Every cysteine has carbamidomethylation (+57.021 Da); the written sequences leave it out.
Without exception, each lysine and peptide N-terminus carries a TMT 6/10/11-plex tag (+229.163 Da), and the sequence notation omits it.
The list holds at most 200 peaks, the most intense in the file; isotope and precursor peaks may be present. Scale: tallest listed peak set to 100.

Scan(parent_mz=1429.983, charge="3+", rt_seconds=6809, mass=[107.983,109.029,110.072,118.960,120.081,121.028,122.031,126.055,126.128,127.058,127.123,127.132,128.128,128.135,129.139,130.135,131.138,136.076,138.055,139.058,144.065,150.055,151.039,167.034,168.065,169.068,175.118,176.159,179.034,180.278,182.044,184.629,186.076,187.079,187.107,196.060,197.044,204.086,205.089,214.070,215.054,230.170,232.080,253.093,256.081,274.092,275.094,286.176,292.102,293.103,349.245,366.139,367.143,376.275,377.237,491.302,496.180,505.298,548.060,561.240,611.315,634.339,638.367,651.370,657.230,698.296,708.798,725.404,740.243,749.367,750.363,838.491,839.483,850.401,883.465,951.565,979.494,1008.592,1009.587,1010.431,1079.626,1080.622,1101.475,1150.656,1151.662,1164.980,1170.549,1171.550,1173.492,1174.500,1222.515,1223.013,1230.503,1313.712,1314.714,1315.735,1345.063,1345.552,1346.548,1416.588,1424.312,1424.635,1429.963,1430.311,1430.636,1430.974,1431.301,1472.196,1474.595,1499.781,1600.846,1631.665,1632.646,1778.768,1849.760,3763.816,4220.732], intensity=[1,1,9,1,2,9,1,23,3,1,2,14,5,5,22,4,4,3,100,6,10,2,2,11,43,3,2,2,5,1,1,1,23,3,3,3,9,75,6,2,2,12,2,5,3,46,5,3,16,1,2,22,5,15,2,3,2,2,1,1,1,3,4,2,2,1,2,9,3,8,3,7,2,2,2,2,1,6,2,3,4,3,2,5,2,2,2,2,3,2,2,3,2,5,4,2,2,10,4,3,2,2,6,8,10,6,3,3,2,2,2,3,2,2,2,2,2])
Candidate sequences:
1. FQEDTCYGDAGSAFAVHDQDEDTWYAAGILSFDK (99%)
Molecular formula: C185[13C]8H273N43[15N]2O64S | Theoretical neutral mass: 4286.9421 Da | Matched intensity: 30% | Observed mass: 4286.927 Da
Peaks accounted for: 110.072: imm(H); 120.081: imm(F); 126.128: reporter ion; 127.123: reporter ion; 127.132: reporter ion; 128.128: reporter ion; 128.135: reporter ion; 129.139: reporter ion; 130.135: reporter ion; 131.138: reporter ion; 136.076: imm(Y); 230.170: cleaved tag; 349.245: a1; 376.275: y1; 377.237: b1; 491.302: y2; 496.180: int HDQD; 505.298: b2; 634.339: b3; 638.367: y3; 725.404: y4; 749.367: b4; 838.491: y5; 850.401: b5; 951.565: y6; 1008.592: y7; 1009.587: y7 13C; 1010.431: b6; 1079.626: y8; 1080.622: y8 13C; 1150.656: y9; 1151.662: y9 13C; 1164.980: b19^2; 1170.549: y18^2; 1173.492: b7; 1174.500: b7 13C; 1222.515: b20^2; 1223.013: b20^2 13C; 1230.503: b8; 1313.712: y10; 1314.714: y10 13C; 1345.552: b9; 1346.548: b9 13C; 1416.588: b10; 1424.312: precursor-17^3; 1424.635: precursor-17^3 13C; 1472.196: y25^2; 1499.781: y11; 1600.846: y12; 1631.665: b13; 1778.768: b14; 1849.760: b15

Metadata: organism=Canis lupus familiaris. Cerebrospinal fluid proteomes of healthy dogs, dogs with idiopathic epilepsy with or without antiepileptic medication, and dogs with seizures due to structural brain abnormalities were compared. Individual samples were TMT-labelled and multiplexed with a pooled internal standard. The sample: material: cerebrospinal fluid. Proteins were subjected to digestion with trypsin. The spectra were recorded on Q Exactive Plus.